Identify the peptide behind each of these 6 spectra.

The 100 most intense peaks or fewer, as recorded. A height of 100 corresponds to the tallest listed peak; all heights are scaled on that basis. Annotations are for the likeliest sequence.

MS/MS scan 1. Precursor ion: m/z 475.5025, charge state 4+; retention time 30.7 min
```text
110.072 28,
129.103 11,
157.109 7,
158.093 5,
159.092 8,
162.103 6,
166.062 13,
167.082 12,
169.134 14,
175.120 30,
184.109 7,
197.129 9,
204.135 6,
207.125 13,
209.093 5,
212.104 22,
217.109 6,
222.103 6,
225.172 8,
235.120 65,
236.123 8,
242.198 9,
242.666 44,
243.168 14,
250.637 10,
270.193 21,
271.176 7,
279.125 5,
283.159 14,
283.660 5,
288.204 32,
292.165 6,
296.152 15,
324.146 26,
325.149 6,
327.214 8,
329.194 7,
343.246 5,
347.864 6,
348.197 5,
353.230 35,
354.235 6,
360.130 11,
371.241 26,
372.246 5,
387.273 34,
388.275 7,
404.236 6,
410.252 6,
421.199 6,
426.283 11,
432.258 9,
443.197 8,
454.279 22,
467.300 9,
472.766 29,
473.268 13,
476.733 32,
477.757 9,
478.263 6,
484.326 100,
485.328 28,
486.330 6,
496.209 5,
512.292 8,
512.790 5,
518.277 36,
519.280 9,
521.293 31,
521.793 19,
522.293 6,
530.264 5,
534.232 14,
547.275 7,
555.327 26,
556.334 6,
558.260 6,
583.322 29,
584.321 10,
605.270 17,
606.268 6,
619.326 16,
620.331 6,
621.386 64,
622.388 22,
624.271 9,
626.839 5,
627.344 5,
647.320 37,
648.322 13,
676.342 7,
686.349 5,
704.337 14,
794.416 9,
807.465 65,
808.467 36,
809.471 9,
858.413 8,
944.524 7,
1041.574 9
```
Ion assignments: 175.12: y(1) +R; 288.20: y(2) +L; 387.27: y(3) +V; 484.33: y(4) +P; 242.67: y(4)++; 621.39: y(5) +H; 807.47: y(6) +W; 404.24: y(6)++; 944.52: y(7) +H; 472.77: y(7)++; 1041.57: y(8) +P; 521.29: y(8)++; 347.86: y(8)+++; 626.84: y(10)++ +PN; 270.19: b(2) +RI; 371.24: b(3) +T; 518.28: b(4) +M[+15.9949]; 647.32: b(5) +E; 858.41: b(7) +PN; 157.11: y(1)-H2O; 158.09: y(1)-NH3; 271.18: y(2)-NH3; 467.30: y(4)-NH3; 353.23: b(3)-H2O; 454.28: b(4)-CH4SO; 250.64: b(4)-H2O++; 583.32: b(5)-CH4SO; 794.42: b(7)-CH4SO; 421.20: b(7)-NH3++; 242.20: a(2); 343.25: a(3); 619.33: a(5); 169.13: internal-PV-CO; 184.11: internal-PN-CO; 197.13: internal-PV; 207.13: internal-PH-CO; 212.10: internal-PN; 235.12: internal-PH; 296.15: internal-HW-CO; 324.15: internal-HW; 558.26: internal-PHWH; 110.07: Imm-H; 159.09: Imm-W; 236.12: internal-PH isotope; 243.17: y(4)++ isotope; 325.15: internal-HW isotope; 348.20: y(8)+++ isotope; 354.24: b(3)-H2O isotope; 372.25: b(3) isotope; 388.28: y(3) isotope; 473.27: y(7)++ isotope; 485.33: y(4) isotope; 486.33: y(4) 2nd isotope; 519.28: b(4) isotope; 521.79: y(8)++ isotope; 522.29: y(8)++ 2nd isotope; 584.32: b(5)-CH4SO isotope; 620.33: a(5) isotope; 622.39: y(5) isotope; 627.34: y(10)++ isotope; 648.32: b(5) isotope; 808.47: y(6) isotope; 809.47: y(6) 2nd isotope
Assignment: RITM[+15.9949]EPNPHWHPVLR [99%]

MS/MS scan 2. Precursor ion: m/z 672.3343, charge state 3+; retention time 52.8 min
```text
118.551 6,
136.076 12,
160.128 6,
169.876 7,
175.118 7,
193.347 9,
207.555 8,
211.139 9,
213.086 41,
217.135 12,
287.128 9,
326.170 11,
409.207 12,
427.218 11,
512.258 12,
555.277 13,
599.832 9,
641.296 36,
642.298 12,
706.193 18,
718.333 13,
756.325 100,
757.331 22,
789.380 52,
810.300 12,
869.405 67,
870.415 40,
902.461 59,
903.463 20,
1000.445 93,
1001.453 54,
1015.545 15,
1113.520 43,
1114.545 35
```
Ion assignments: 175.12: y(1) +R; 512.26: y(4) +AHE; 641.30: y(5) +E; 756.33: y(6) +D; 869.41: y(7) +L; 1000.45: y(8) +M; 1113.52: y(9) +I; 213.09: b(2) +PD; 326.17: b(3) +L; 427.22: b(4) +T; 555.28: b(5) +Q; 718.33: b(6) +Y; 789.38: b(7) +A; 902.46: b(8) +I; 1015.55: b(9) +I; 409.21: b(4)-H2O; 136.08: Imm-Y; 642.30: y(5) isotope; 757.33: y(6) isotope; 870.42: y(7) isotope; 903.46: b(8) isotope; 1001.45: y(8) isotope
Assignment: PDLTQYAIIMLDEAHER [99%]

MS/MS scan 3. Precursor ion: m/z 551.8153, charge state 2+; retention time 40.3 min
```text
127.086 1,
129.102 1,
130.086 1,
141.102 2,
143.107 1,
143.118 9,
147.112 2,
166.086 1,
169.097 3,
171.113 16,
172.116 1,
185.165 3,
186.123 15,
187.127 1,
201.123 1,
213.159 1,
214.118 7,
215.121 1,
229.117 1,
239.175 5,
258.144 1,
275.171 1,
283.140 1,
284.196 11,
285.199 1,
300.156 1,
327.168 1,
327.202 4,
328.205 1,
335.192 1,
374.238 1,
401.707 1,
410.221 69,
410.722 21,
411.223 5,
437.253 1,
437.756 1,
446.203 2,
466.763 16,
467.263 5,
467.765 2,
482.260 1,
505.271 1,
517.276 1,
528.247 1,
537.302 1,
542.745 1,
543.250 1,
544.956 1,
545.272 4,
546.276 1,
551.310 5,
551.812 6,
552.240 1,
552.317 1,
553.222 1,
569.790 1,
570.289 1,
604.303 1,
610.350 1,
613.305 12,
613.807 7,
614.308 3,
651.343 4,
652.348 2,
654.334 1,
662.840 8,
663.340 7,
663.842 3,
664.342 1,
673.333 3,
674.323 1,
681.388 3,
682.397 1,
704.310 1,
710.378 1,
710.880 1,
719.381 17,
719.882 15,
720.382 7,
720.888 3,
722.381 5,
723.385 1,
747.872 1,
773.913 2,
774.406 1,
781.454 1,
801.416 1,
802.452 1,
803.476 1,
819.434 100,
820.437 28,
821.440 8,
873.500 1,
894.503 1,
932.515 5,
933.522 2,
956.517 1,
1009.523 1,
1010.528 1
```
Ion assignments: 147.11: y(1) +K; 275.17: y(2) +Q; 374.24: y(3) +V; 537.30: y(4) +Y; 651.34: y(5) +N; 722.38: y(6) +A; 819.43: y(7) +P; 410.22: y(7)++; 932.52: y(8) +I; 466.76: y(8)++; 171.11: b(2) +GI; 284.20: b(3) +I; 956.52: b(9); 129.10: y(1)-H2O; 130.09: y(1)-NH3; 258.14: y(2)-NH3; 401.71: y(7)-NH3++; 143.12: a(2); 551.81: prec++; 141.10: internal-PA-CO; 169.10: internal-PA; 283.14: internal-PAN; 446.20: internal-PANY; 545.27: internal-PANYV; 673.33: internal-PANYVQ; 172.12: b(2) isotope; 285.20: b(3) isotope; 410.72: y(7)++ isotope; 411.22: y(7)++ 2nd isotope; 467.26: y(8)++ isotope; 467.77: y(8)++ 2nd isotope; 546.28: internal-PANYV isotope; 552.32: prec++ isotope; 652.35: y(5) isotope; 723.39: y(6) isotope; 820.44: y(7) isotope; 821.44: y(7) 2nd isotope; 933.52: y(8) isotope
Assignment: GIIPANYVQK [99%]

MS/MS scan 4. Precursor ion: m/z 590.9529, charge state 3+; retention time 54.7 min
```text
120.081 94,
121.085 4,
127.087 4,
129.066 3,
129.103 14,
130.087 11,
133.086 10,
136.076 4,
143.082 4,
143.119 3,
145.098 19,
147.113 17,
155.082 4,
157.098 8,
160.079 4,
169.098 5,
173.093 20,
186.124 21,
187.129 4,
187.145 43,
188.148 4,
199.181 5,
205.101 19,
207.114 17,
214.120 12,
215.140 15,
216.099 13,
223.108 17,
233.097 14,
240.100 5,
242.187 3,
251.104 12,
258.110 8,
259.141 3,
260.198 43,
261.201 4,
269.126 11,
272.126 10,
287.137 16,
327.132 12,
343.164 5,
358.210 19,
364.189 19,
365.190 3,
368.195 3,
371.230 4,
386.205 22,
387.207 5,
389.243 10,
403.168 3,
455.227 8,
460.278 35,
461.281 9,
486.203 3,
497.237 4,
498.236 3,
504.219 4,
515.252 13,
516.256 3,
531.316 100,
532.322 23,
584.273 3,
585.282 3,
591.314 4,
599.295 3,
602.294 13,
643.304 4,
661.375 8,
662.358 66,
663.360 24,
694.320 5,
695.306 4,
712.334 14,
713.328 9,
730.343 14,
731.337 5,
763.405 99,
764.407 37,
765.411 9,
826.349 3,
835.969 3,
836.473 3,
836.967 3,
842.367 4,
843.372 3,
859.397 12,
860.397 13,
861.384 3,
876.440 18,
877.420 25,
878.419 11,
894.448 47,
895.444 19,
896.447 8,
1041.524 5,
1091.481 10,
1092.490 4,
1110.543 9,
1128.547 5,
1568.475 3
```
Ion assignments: 147.11: y(1) +K; 260.20: y(2) +I; 389.24: y(3) +E; 460.28: y(4) +A; 531.32: y(5) +A; 662.36: y(6) +M; 763.41: y(7) +T; 894.45: y(8) +M; 1041.52: y(9) +F; 1128.55: y(10) +S; 173.09: b(2) +AT; 287.14: b(3) +N; 386.21: b(4) +V; 515.25: b(5) +E; 643.30: b(6) +Q; 730.34: b(7) +S; 129.10: y(1)-H2O; 130.09: y(1)-NH3; 242.19: y(2)-H2O; 371.23: y(3)-H2O; 876.44: y(8)-H2O; 1110.54: y(10)-H2O; 155.08: b(2)-H2O; 269.13: b(3)-H2O; 368.20: b(4)-H2O; 497.24: b(5)-H2O; 712.33: b(7)-H2O; 859.40: b(8)-H2O; 1091.48: b(10)-H2O; 145.10: a(2); 259.14: a(3); 358.21: a(4); 143.08: internal-AA; 186.12: internal-NV-CO; 205.10: internal-MT-CO; 214.12: internal-NV; 216.10: internal-TN; 233.10: internal-MT; 240.10: internal-EQ-H2O; 258.11: internal-EQ; 272.13: internal-AAE; 343.16: internal-NVE; 403.17: internal-MAAE; 120.08: Imm-F; 121.09: Imm-F isotope; 187.13: internal-NV-CO isotope; 261.20: y(2) isotope; 387.21: b(4) isotope; 461.28: y(4) isotope; 498.24: b(5)-H2O isotope; 516.26: b(5) isotope; 532.32: y(5) isotope; 663.36: y(6) isotope; 764.41: y(7) isotope; 765.41: y(7) 2nd isotope; 860.40: b(8)-H2O isotope; 895.44: y(8) isotope; 896.45: y(8) 2nd isotope; 1092.49: b(10)-H2O isotope
Assignment: ATNVEQSFMTMAAEIK [99%]

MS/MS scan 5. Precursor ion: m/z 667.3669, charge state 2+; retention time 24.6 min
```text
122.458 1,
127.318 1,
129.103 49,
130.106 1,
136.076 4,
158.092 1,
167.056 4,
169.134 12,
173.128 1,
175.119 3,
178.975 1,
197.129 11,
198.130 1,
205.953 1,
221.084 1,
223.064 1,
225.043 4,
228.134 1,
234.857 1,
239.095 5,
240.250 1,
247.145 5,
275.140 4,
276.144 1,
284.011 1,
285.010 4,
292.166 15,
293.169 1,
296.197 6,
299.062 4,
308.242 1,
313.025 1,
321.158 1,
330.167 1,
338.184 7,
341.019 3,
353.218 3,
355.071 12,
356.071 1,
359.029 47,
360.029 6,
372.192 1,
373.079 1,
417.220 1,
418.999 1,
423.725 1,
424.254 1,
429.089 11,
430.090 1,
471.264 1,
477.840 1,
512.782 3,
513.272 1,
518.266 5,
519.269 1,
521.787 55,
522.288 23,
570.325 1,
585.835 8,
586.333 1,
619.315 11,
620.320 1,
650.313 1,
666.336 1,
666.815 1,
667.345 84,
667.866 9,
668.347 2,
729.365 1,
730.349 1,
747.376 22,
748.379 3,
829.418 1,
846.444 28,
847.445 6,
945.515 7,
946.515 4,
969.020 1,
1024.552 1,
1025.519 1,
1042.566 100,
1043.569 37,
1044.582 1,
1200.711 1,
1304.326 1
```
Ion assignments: 175.12: y(1) +R; 417.22: y(4) +GNA; 518.27: y(5) +T; 619.32: y(6) +T; 747.38: y(7) +Q; 846.44: y(8) +V; 423.73: y(8)++; 945.52: y(9) +V; 1042.57: y(10) +P; 521.79: y(10)++; 585.84: y(11)++ +K; 292.17: b(2) +YK; 158.09: y(1)-NH3; 729.37: y(7)-H2O; 730.35: y(7)-NH3; 829.42: y(8)-NH3; 1024.55: y(10)-H2O; 512.78: y(10)-H2O++; 513.27: y(10)-NH3++; 275.14: b(2)-NH3; 372.19: b(3)-NH3; 471.26: b(4)-NH3; 570.33: b(5)-NH3; 169.13: internal-PV-CO; 197.13: internal-PV; 228.13: internal-VQ; 296.20: internal-PVV; 424.25: internal-PVVQ; 136.08: Imm-Y; 198.13: internal-PV isotope; 276.14: b(2)-NH3 isotope; 293.17: b(2) isotope; 519.27: y(5) isotope; 522.29: y(10)++ isotope; 586.33: y(11)++ isotope; 620.32: y(6) isotope; 748.38: y(7) isotope; 847.45: y(8) isotope; 946.52: y(9) isotope; 1043.57: y(10) isotope
Assignment: YKPVVQTTGNAR [99%]

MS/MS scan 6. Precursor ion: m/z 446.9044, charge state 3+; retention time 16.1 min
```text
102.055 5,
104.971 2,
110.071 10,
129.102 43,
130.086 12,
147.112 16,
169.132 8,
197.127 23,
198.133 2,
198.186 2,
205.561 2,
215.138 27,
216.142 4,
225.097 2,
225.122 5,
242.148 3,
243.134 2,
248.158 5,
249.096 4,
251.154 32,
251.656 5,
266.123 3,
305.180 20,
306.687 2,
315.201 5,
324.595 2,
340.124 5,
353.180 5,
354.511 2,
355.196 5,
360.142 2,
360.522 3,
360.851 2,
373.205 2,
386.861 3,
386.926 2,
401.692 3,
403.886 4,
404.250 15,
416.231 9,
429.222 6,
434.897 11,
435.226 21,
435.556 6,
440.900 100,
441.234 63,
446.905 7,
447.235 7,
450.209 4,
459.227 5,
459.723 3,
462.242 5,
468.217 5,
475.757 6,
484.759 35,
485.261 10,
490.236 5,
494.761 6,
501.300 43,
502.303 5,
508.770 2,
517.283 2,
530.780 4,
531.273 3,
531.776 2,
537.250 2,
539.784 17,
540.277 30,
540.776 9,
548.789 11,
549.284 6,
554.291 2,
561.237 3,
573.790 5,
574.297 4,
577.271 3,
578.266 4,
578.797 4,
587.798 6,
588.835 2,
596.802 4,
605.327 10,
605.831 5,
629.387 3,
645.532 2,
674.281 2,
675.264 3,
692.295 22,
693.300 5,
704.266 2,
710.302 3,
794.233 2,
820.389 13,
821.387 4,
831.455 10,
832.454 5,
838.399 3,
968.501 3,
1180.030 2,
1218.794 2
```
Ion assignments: 147.11: y(1) +K; 248.16: y(2) +T; 305.18: y(3) +G; 404.25: y(4) +V; 501.30: y(5) +P; 251.15: y(5)++; 629.39: y(6) +K; 315.20: y(6)++; 831.46: y(8) +SD; 416.23: y(8)++; 968.50: y(9) +H; 484.76: y(9)++; 548.79: y(10)++ +Q; 605.33: y(11)++ +L; 403.89: y(11)+++; 243.13: b(2) +EL; 710.30: b(6); 838.40: b(7) +K; 596.80: b(11)++; 129.10: y(1)-H2O; 130.09: y(1)-NH3; 242.15: y(5)-H2O++; 306.69: y(6)-NH3++; 475.76: y(9)-H2O++; 539.78: y(10)-H2O++; 540.28: y(10)-NH3++; 225.12: b(2)-H2O; 353.18: b(3)-H2O; 490.24: b(4)-H2O; 577.27: b(5)-H2O; 578.27: b(5)-NH3; 692.30: b(6)-H2O; 820.39: b(7)-H2O; 459.23: b(8)-H2O++; 508.77: b(9)-H2O++; 587.80: b(11)-H2O++; 102.06: a(1); 215.14: a(2); 440.90: prec-H2O+++; 446.91: prec+++; 169.13: internal-PV-CO; 197.13: internal-PV; 225.10: internal-HS; 266.12: internal-QH; 340.12: internal-HSD; 355.20: internal-PVGT; 468.22: internal-HSDK; 110.07: Imm-H; 198.13: internal-PV isotope; 216.14: a(2) isotope; 251.66: y(5)++ isotope; 441.23: prec-H2O+++ isotope; 485.26: y(9)++ isotope; 502.30: y(5) isotope; 540.78: y(10)-NH3++ isotope; 605.83: y(11)++ isotope; 693.30: b(6)-H2O isotope; 821.39: b(7)-H2O isotope; 832.45: y(8) isotope
Assignment: ELQHSDKPVGTK [99%]

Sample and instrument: The sample analysed here came from Homo sapiens. Precursors were fragmented using HCD.